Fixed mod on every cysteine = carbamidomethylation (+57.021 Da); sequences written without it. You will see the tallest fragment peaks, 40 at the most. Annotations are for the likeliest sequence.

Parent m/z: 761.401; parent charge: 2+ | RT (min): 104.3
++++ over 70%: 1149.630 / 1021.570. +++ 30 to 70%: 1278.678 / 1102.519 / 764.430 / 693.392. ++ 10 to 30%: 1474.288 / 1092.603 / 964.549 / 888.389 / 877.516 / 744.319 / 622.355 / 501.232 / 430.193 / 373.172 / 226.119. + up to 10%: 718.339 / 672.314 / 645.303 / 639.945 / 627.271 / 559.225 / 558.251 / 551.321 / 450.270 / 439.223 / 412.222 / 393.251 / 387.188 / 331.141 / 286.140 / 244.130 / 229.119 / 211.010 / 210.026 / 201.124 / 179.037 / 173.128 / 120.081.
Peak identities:
y3 +FVK	393.25
y4 +G	450.27
y5 +T	551.32
y6 +A	622.36
y7 +A	693.39
y8 +A	764.43
y9 +I	877.52
y10 +S	964.55
y11 +G	1021.57
y12 +A	1092.60
y13 +G	1149.63
y14 +E	1278.68
b2 +(carb)-TV	244.13
b3 +E	373.17
b4 +G	430.19
b5 +A	501.23
b6 +G	558.25
b2-H2O	226.12
b7-H2O	627.27
SI-CO internal	173.13
SI internal	201.12
VE internal	229.12
VEG internal	286.14
immonium F	120.08
Top candidate: (carb)-TVEGAGSIAAATGFVK
Assignment confidence: 90%
Modified residues: carbamylation on the N-terminus
Formula: C66H108N18O23
Calculated monoisotopic mass: 1520.7835 Da
Explained intensity: 82%
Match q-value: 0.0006
Organism: Homo sapiens
Neutral mass: 1520.787 Da

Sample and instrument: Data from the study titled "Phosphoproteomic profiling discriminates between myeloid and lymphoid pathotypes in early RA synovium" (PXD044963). Taxonomy: Homo sapiens. The proteins underwent trypsin digestion. The measurements were made on Q Exactive.